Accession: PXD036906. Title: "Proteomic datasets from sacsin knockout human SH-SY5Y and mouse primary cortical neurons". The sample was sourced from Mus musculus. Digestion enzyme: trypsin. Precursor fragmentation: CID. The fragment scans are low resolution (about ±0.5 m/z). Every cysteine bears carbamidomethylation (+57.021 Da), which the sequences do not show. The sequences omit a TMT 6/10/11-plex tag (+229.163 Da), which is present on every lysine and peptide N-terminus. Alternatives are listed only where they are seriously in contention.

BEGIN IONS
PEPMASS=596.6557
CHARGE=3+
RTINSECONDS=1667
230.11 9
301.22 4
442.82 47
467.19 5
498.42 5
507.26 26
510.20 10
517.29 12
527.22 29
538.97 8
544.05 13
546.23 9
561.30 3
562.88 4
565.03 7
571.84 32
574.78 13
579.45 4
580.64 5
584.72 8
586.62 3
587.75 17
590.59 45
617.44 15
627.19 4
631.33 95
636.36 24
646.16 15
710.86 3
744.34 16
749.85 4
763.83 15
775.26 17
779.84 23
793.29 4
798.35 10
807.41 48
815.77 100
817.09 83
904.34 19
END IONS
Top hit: ASEEEEKPPASR
Chance of being right: 99%
Formula: C70[13C]8H128N18[15N]2O27 | Calculated mass: 1786.9467 Da | Mass error: -0.8 ppm | Share of listed intensity explained: 58% | Bonds covered: 8 of 11 | Source protein: NAC-alpha domain-containing protein 1 (Nacad, Q5SWP3) | Location: 1173-1184 | Organism: Mus musculus
Fragment matches: y5 = 527.22, y6^2 = 442.82, y7^2 = 507.26, y8^2 = 571.84, y9^2 = 636.36, y11^2 = 744.34, b1 = 301.22, b3 = 517.29, b4 = 646.16, b5 = 775.26, b6 = 904.34, b7^2 = 631.33, b10^2 = 763.83, b11^2 = 807.41, y5-17 = 510.20, y7-18^2 = 498.42, y8-18^2 = 562.88, b11-18^2 = 798.35, precursor-18^3 = 590.59